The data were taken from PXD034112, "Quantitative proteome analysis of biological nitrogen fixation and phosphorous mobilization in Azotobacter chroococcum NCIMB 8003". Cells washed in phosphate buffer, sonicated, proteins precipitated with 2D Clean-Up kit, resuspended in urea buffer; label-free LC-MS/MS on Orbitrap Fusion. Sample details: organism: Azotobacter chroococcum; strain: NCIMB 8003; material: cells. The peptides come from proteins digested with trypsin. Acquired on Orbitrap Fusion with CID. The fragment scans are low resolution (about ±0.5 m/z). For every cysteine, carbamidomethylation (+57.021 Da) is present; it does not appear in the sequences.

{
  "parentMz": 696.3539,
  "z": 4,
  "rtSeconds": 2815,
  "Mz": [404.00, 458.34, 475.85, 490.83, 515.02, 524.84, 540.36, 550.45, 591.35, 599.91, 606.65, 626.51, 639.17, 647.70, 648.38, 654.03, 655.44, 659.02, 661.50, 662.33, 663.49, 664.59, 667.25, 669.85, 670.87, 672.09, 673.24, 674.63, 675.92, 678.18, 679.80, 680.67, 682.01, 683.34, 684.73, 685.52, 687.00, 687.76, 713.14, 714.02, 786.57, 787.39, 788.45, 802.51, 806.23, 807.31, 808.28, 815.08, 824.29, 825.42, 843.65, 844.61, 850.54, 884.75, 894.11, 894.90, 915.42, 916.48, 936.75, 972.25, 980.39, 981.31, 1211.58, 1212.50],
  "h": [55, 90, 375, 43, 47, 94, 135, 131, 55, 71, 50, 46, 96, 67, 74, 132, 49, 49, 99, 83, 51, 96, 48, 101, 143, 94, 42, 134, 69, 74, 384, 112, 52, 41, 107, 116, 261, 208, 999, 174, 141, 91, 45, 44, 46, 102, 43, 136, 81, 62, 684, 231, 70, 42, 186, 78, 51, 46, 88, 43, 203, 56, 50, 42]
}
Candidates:
- YSDNGTSVSSVNFPEVALPSHPGKHR, very strong
PTMs: none
Elemental formula: C121H184N36O40
Precursor mass error: +14.2 ppm
Matched intensity: 55%
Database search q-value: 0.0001
Neutral mass: 2781.386 Da
Order not fixed by the main ion series: Y1-S7, S10-V11, A17-L18, P19-R26
Fragment assignments:
458.34 → y8++
475.85 → y13+++
524.84 → y14+++
550.45 → y10++
599.91 → y11++
654.03 → y18+++
664.59 → y12++
670.87 → b13-H2O++
679.80 → b13++
687.00 → y19+++
713.14 → y13++
786.57 → y14++
807.31 → b8-NH3
808.28 → b8-NH3 13C
824.29 → b8
843.65 → y15++
915.42 → y8
936.75 → y17++
980.39 → b10-H2O or y18++
1211.58 → b12
1212.50 → b12 13C